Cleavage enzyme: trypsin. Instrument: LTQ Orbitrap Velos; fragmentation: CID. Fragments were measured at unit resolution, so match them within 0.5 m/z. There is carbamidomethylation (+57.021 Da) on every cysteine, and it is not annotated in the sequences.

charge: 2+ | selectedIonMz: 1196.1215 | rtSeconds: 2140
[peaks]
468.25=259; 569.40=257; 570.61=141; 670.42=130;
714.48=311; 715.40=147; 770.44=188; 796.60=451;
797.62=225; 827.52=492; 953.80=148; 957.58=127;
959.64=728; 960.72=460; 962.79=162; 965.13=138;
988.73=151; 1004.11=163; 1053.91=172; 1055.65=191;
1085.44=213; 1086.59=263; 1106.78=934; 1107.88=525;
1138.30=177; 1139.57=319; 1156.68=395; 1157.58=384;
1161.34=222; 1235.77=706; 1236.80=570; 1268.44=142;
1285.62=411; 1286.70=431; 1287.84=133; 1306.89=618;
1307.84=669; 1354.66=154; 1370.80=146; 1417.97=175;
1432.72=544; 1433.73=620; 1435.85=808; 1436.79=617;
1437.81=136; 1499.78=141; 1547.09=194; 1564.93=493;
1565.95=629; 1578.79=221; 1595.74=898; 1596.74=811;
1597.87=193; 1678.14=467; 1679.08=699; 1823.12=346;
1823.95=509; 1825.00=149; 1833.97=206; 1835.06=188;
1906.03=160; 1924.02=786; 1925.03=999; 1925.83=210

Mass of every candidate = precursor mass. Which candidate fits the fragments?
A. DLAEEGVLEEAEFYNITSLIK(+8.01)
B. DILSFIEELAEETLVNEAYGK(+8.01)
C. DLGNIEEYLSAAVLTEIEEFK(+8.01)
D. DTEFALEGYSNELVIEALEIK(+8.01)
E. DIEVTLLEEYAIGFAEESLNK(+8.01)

DLAEEGVLEEAEFYNITSLIK(+8.01), option A. Per candidate, the matched b and y ions number 21 for A, 1 for B, 2 for C, 1 for D and 2 for E.

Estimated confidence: 0.99
Ion assignments:
m/z 1925.03: b17 iso1
m/z 1106.78: y9
m/z 1595.74: b14
m/z 1596.74: b14 iso1
m/z 1435.85: y12
m/z 1924.02: b17
m/z 959.64: y8
m/z 1235.77: y10
m/z 1306.89: y11
m/z 1436.79: y12 iso1
m/z 1236.80: y10 iso1
m/z 1432.72: b13
m/z 1107.88: y9 iso1
m/z 1564.93: y13
m/z 827.52: b8
m/z 1678.14: y14
m/z 960.72: y8 iso1
m/z 796.60: y7
m/z 1285.62: b12
m/z 1156.68: b11
m/z 714.48: b7
m/z 569.40: y5
m/z 797.62: y7 iso1
m/z 1085.44: b10
m/z 1833.97: y16
m/z 1835.06: y16 iso1
m/z 1906.03: b17-H2O
m/z 715.40: b7 iso1